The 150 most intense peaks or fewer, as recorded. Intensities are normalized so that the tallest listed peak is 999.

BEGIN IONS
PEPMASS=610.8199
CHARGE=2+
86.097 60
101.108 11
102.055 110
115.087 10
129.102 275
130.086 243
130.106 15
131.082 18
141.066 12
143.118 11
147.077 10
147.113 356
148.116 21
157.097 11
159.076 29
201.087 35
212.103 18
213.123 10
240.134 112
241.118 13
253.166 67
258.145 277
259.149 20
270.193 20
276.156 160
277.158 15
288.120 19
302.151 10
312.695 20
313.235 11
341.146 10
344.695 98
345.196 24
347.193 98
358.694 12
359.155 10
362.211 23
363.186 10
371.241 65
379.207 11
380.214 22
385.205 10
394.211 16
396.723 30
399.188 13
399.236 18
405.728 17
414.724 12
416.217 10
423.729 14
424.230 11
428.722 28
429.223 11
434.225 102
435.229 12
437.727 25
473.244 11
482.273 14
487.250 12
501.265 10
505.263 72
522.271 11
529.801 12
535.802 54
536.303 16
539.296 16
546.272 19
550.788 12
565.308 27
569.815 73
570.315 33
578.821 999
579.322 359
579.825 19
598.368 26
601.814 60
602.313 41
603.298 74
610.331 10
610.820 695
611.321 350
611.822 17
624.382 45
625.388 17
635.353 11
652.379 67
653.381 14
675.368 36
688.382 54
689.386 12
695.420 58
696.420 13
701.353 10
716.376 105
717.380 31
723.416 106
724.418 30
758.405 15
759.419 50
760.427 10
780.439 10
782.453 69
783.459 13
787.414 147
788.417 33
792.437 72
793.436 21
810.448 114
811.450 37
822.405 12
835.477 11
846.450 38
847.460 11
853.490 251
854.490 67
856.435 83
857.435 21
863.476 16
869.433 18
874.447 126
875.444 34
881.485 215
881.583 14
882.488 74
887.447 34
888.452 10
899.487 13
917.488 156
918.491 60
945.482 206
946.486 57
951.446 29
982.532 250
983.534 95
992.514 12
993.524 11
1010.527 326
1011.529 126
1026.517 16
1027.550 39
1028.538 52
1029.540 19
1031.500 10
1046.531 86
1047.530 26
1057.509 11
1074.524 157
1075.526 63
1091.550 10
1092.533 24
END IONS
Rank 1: LREM(ox)GIASAEK
Estimated confidence: confident, 99%
Modifications: oxidation on M4
Calculated mass: 1219.6231 Da
Error: +1.8 ppm
Share of listed intensity explained: 78%
Cleavages seen: 9 of 10
Precursor neutral mass: 1219.625 Da
Stretches of unproven order: L1-R2
Interpreted peaks:
86.10: immonium L/I
101.11: immonium K
102.06: immonium E
129.10: y1-H2O
130.09: y1-NH3
130.11: y1-H2O 13C
147.11: y1
148.12: y1 13C
253.17: b2-NH3
258.15: y2-H2O
259.15: y2-H2O 13C
270.19: b2
276.16: y2
277.16: y2 13C
288.12: int(SAE)
302.15: b5^2
347.19: y3
358.69: b6^2
359.16: int(ASAE)
371.24: a3
385.21: b7-H2O^2
394.21: b7^2
399.24: b3
416.22: y4-H2O
428.72: b8-H2O^2
429.22: b8-H2O^2 13C
434.23: y4
435.23: y4 13C
437.73: b8^2
473.24: b9^2
482.27: b4-CH4SO
487.25: y5-H2O
505.26: y5
539.30: b5-CH4SO
546.27: b4
578.82: precursor-CH4SO^2
579.32: precursor-CH4SO^2 13C
579.83: precursor-CH4SO^2 13C2
601.81: precursor-H2O^2
602.31: precursor-H2O^2 13C
603.30: b5
610.82: precursor^2
611.32: precursor^2 13C
611.82: precursor^2 13C2
652.38: b6-CH4SO
653.38: b6-CH4SO 13C
675.37: y7
688.38: a6
689.39: a6 13C
716.38: b6
717.38: b6 13C
723.42: b7-CH4SO
724.42: b7-CH4SO 13C
758.41: y8-CH4SO
759.42: a7
760.43: a7 13C
787.41: b7
788.42: b7 13C
810.45: b8-CH4SO
811.45: b8-CH4SO 13C
822.41: y8
846.45: a8
847.46: a8 13C
856.44: b8-H2O
857.44: b8-H2O 13C
874.45: b8
875.44: b8 13C
881.49: b9-CH4SO
882.49: b9-CH4SO 13C
887.45: y9-CH4SO
888.45: y9-CH4SO 13C
917.49: a9
918.49: a9 13C
945.48: b9
946.49: b9 13C
951.45: y9
1010.53: b10-CH4SO
1011.53: b10-CH4SO 13C
1046.53: a10
1047.53: a10 13C
1057.51: b10-NH3
1074.52: b10
1075.53: b10 13C

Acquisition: Organism of origin: Borreliella burgdorferi. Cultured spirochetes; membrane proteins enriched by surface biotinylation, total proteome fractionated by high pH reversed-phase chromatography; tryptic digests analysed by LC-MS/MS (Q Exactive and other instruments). Experimental condition: run type: fraction series; strain: B31-5A4; extract: total proteome, high pH reversed-phase fractionation; fraction: fraction 12.